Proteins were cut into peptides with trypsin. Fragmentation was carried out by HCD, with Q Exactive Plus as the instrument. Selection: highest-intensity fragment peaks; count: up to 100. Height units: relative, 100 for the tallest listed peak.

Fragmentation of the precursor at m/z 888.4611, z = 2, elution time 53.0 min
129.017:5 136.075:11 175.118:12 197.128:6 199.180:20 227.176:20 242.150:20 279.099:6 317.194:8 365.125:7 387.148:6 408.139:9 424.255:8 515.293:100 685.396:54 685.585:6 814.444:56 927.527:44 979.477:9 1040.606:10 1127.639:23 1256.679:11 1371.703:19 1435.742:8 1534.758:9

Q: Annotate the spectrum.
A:
ion	m/z
y1	175.118
y3	317.194
y5	515.293
y7	685.396
y8	814.444
y9	927.527
y10	1040.606
y11	1127.639
y12	1256.679
y13	1371.703
y14	1534.758
b3	242.150
LL-28 internal	199.180
LL internal	227.176
YD internal	279.099
YDE internal	408.139
Imm-Y	136.075

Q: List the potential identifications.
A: AAVYDESLLEGIPTAAR, 0.99

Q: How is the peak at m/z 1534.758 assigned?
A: You are looking at y14 at m/z 1534.758, which corresponds to the last 14 residues (YDESLLEGIPTAAR), charge 1+.